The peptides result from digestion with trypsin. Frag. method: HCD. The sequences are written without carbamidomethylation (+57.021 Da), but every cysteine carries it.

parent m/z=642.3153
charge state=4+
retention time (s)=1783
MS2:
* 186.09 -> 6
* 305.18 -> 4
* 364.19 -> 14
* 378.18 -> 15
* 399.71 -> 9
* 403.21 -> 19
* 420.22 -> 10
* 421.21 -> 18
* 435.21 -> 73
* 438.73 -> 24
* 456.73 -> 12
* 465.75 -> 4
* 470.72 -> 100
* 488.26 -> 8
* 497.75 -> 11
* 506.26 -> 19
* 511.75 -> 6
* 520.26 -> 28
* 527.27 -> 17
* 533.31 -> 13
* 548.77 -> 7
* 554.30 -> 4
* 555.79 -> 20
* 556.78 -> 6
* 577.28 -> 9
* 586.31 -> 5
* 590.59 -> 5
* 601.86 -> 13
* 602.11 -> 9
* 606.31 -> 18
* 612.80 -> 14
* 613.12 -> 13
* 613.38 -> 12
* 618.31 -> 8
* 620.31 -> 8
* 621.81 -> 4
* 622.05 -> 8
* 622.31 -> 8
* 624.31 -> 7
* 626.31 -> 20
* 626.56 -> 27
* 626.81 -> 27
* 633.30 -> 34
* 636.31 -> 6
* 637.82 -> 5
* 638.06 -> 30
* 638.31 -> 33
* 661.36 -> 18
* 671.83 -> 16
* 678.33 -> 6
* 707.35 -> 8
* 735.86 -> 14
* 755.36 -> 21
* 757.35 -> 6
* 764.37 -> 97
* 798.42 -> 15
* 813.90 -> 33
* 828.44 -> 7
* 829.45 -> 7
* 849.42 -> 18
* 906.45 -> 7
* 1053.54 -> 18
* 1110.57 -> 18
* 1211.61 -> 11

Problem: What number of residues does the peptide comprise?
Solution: The peptide is 25 residues long.

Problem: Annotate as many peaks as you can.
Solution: 420.22 -> y_4 | 533.31 -> y_5 | 661.36 -> y_6 | 798.42 -> y_7 | 399.71 -> y_7^2 | 1053.54 -> y_10 | 527.27 -> y_10^2 | 1110.57 -> y_11 | 555.79 -> y_11^2 | 1211.61 -> y_12 | 606.31 -> y_12^2 | 671.83 -> y_13^2 | 707.35 -> y_14^2 | 735.86 -> y_15^2 | 764.37 -> y_16^2 | 813.90 -> y_17^2 | 849.42 -> y_18^2 | 906.45 -> y_19^2 | 618.31 -> b_5 | 755.36 -> b_6 | 378.18 -> b_6^2 | 435.21 -> b_7^2 | 470.72 -> b_8^2 | 520.26 -> b_9^2 | 548.77 -> b_10^2 | 577.28 -> b_11^2 | 612.80 -> b_12^2 | 757.35 -> b_15^2 | 554.30 -> b_5-64 | 511.75 -> b_9-17^2 | 626.31 -> parent-64^4 | 638.06 -> parent-17^4 | 186.09 -> int. NA | 626.56 -> parent-64^4+i | 626.81 -> parent-64^4+2i | 638.31 -> parent-17^4+i

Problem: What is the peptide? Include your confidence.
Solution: {"RNISM(ox)HNAVGGAMTGPGTHQLSSAR": 0.99}

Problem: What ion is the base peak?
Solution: At m/z 470.72: b_8^2, corresponding to the first 8 residues (RNISMHNA), charge 2+.

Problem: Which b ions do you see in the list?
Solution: b5, b6, b7, b8, b9, b10, b11, b12 and b15.

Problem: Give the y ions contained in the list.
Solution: y4, y5, y6, y7, y10, y11, y12, y13, y14, y15, y16, y17, y18 and y19.